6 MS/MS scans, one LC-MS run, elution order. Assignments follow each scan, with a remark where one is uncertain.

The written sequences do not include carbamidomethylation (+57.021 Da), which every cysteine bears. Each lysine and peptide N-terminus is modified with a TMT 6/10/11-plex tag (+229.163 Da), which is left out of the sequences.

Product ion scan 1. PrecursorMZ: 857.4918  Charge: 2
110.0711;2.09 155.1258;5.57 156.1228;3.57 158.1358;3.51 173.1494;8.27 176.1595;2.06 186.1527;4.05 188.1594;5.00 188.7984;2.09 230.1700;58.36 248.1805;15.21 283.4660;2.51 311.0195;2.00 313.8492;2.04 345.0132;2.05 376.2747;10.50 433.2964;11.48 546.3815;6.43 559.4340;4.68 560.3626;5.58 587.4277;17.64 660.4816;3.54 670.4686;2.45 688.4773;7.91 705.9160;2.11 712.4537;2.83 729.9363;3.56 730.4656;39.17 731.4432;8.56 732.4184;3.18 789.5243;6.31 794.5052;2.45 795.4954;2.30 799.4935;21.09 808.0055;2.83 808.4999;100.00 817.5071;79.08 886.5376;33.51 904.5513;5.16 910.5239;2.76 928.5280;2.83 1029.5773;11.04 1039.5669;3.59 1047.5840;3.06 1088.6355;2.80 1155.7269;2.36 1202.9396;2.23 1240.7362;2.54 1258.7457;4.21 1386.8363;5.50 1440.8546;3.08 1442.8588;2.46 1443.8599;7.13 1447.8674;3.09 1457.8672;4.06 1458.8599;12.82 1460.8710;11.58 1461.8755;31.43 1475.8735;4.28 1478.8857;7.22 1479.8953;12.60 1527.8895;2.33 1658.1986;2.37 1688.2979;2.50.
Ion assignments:
376.27,y1 +K
433.30,y2 +G
546.38,y3 +L
730.47,y5 +PS
587.43,b1 +K
688.48,b2 +T
712.45,y5-H2O
928.53,y7-H3PO4
1029.58,y8-H3PO4
670.47,b2-H2O
886.54,b4-H3PO4
1240.74,b8-H3PO4
559.43,a1
660.48,a2
789.52,a3
808.50,prec-H3PO4++
230.17,tag ion
Best candidate: KTES[+79.9663]PSLGK (strong, 95%)

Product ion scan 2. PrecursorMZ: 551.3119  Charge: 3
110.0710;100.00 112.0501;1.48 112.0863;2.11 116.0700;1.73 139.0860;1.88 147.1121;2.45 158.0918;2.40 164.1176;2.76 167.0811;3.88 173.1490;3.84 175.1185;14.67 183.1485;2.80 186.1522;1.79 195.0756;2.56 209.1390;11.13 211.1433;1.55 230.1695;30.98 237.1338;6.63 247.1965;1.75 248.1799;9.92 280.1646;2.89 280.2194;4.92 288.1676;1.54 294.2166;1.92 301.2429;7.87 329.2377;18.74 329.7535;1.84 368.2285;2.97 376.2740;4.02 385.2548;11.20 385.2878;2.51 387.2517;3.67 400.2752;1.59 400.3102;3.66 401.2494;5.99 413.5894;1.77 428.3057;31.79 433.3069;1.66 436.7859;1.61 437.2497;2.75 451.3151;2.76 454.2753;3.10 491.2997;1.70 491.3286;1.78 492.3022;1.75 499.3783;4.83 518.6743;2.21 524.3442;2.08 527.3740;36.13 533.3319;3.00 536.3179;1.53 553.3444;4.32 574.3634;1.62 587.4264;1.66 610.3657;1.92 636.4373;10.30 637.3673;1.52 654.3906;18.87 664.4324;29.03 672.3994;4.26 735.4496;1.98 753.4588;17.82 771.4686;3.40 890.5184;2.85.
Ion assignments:
175.12,y1 +R
385.25,y3 +PL
329.24,b1 +V
428.31,b2 +V
527.37,b3 +V
664.43,b4 +H
401.25,b5++ +H
158.09,y1-NH3
368.23,y3-NH3
454.28,y4-H3PO4
553.34,y5-H3PO4
654.39,y6-H3PO4
753.46,y7-H3PO4
890.52,y8-H3PO4
492.30,b7-H2O++
301.24,a1
400.31,a2
499.38,a3
636.44,a4
183.15,int PL-CO
209.14,int VH-CO
211.14,int PL
237.13,int VH
437.25,int HVTV
110.07,Imm-H
112.09,Imm-R-NH3
230.17,tag ion
Best candidate: VVVHHVTVS[+79.9663]PLR (strong, 95%) or VVVHHVT[+79.9663]VSPLR (very weak, 5%)

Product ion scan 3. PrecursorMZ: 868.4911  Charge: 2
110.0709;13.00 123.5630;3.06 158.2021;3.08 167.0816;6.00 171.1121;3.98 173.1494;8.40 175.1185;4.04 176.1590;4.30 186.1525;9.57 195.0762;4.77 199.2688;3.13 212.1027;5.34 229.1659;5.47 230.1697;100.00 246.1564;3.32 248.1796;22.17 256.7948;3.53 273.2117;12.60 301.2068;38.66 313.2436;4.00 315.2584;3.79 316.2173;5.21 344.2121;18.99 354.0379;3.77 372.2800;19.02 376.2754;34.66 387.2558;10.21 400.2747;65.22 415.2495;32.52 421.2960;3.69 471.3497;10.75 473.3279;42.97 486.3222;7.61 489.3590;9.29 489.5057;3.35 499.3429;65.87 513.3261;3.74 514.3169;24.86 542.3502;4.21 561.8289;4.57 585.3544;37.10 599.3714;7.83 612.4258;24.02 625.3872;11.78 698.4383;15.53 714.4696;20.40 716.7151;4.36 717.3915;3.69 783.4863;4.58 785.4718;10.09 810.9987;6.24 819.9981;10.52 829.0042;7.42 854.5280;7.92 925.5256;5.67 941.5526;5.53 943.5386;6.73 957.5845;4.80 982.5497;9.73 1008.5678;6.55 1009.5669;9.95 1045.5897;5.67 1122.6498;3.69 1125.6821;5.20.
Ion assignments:
376.28,y1 +K
473.33,y2 +P
301.21,b1 +A
400.27,b2 +V
499.34,b3 +V
612.43,b4 +L
542.35,y3-H3PO4
273.21,a1
372.28,a2
471.35,a3
212.10,int PGG
230.17,tag ion
Best candidate: AVVLPGGTATS[+79.9663]PK (strong, 85%) or AVVLPGGT[+79.9663]ATSPK (very weak, 10%) or AVVLPGGTAT[+79.9663]SPK (very weak, 5%)

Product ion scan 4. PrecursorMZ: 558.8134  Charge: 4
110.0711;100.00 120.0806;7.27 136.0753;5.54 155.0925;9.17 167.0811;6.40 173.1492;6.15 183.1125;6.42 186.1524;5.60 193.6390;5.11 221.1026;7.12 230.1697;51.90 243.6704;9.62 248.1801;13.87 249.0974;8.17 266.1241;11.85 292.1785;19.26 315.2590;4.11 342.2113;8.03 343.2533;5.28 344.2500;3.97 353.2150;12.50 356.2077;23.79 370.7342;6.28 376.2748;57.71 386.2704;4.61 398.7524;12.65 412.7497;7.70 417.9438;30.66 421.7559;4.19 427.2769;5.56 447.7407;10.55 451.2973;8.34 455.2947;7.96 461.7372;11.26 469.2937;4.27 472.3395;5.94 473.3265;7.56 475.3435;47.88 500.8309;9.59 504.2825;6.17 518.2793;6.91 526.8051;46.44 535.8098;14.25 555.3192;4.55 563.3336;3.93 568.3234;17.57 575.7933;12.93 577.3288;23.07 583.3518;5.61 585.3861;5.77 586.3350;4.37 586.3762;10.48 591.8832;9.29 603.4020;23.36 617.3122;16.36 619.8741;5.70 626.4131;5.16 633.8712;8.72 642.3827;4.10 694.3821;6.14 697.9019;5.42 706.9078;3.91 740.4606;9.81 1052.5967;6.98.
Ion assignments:
376.27,y1 +K
475.34,y2 +V
603.40,y3 +Q
740.46,y4 +H
370.73,y4++
386.27,b1 +R
193.64,b1++
461.74,b5++
518.28,b6++ +I
575.79,b7++ +D
586.38,y3-NH3
583.35,b3-H3PO4
292.18,b3-H3PO4++
356.21,b4-H3PO4++
412.75,b5-H3PO4++
469.29,b6-H3PO4++
1052.60,b7-H3PO4
526.81,b7-H3PO4++
577.33,b8-H3PO4++
617.31,b8-H2O++
633.87,b9-H3PO4++
697.90,b10-H3PO4++
266.12,int QH
110.07,Imm-H
230.17,tag ion
Best candidate: RQS[+79.9663]QLIDTLQHQVK (very strong, 99%)

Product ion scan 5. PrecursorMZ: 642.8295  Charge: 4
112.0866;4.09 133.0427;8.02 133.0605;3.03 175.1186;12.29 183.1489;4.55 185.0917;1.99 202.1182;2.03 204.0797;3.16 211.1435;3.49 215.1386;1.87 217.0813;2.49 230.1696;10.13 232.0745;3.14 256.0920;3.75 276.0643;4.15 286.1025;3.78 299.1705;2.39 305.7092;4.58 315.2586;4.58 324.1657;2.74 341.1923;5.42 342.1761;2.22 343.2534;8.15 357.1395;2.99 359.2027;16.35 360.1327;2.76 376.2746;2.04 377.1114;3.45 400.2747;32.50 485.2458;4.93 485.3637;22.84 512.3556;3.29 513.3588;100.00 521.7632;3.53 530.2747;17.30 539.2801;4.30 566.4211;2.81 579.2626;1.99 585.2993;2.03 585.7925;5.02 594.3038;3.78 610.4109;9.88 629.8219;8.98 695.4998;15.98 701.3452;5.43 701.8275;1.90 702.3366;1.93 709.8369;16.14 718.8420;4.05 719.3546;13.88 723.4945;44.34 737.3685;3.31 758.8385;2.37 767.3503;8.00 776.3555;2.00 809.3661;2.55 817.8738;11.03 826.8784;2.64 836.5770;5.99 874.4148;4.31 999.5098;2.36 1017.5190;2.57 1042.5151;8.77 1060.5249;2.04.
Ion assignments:
175.12,y1 +R
359.20,y3 +PS
579.26,y10++
343.25,b1 +L
400.27,b2 +G
513.36,b3 +L
610.41,b4 +P
723.49,b5 +L
836.58,b6 +L
737.37,b18+++
341.19,y3-H2O
342.18,y3-NH3
485.25,y5-H3PO4
719.35,y7-H3PO4
530.27,y10-H3PO4++
594.30,y11-H3PO4++
629.82,y12-H3PO4++
709.84,y13-H3PO4++
767.35,y14-H3PO4++
817.87,y15-H3PO4++
874.41,y16-H3PO4++
315.26,a1
485.36,a3
695.50,a5
183.15,int LP-CO
185.09,int PS
204.08,int CA-CO
211.14,int LP
215.14,int LT
217.08,int TD
232.07,int CA
276.06,int DC
360.13,int CAQ
377.11,int TDC
112.09,Imm-R-NH3
133.04,Imm-C(cam)
230.17,tag ion
Best candidate: LGLPLLTDCAQPSRPHGS[+79.9663]PSR (strong, 95%)

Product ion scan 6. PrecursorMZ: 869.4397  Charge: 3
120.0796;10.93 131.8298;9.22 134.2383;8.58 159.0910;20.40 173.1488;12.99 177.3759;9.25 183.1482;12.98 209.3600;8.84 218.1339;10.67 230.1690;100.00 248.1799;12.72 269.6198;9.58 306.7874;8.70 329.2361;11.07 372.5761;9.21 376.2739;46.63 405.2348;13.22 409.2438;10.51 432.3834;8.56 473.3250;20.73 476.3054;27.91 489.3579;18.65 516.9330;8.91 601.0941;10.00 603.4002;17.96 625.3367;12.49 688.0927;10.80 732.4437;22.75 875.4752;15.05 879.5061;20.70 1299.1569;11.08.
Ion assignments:
376.27,y1 +K
489.36,y2 +I
603.40,y3 +N
732.44,y4 +E
879.51,y5 +F
329.24,b1 +V
476.31,b2 +F
875.48,b6
120.08,Imm-F
159.09,Imm-W
230.17,tag ion
Best candidate: VFPQSSS[+79.9663]WSGQNIFENIK (weak, 45%) or VFPQSSSWS[+79.9663]GQNIFENIK (very weak, 35%) or none of these (very weak, 20%)

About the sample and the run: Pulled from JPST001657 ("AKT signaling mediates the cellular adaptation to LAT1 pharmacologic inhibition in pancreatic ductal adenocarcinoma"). Sample organism: Homo sapiens. Cell lysates digested, labelled with tandem mass tags, phosphopeptides enriched by immobilized metal affinity chromatography (stepwise elution fractions); LC-MS/MS on a Q Exactive with MS2-based TMT quantitation. Proteins were subjected to digestion with trypsin. Instrument used: Q Exactive.